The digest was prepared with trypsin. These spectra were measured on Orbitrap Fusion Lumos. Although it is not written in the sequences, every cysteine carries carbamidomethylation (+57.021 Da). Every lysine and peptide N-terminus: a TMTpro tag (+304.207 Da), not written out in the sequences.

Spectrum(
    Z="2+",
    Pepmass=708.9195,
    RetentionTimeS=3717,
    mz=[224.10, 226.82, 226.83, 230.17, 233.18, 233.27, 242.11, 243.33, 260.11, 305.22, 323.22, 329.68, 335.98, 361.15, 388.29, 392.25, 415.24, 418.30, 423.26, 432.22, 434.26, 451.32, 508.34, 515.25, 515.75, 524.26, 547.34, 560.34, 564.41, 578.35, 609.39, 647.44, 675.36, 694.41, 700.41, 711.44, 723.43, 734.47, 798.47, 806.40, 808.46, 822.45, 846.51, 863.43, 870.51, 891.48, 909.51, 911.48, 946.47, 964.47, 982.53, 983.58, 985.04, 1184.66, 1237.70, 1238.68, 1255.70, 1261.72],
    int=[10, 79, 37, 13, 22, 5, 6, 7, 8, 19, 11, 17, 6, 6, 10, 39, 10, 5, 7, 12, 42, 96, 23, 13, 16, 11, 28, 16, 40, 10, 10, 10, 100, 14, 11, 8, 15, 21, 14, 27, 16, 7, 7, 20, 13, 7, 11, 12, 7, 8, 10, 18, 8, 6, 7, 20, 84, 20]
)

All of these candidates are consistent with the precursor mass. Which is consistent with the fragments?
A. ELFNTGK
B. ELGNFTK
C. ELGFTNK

A, ELFNTGK. The b and y ion matches total 11 for A, 5 for B and 5 for C.

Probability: 99%
Ions assigned:
305.22  tag ion
434.26  b1
451.32  y1
508.34  y2
547.34  b2
609.39  y3
694.41  b3
700.41  precursor-NH3 2+
723.43  y4
808.46  b4
870.51  y5
891.48  b5-H2O
909.51  b5
983.58  y6
Looks chimeric with: SPADMGTTMQSM(ox)LK, 3+, precursor 708.03. Ions: b3 560.34, y2 564.41, b4 675.36, y3 711.44, y4 798.47, b5 806.40, b6 863.43, b7 964.47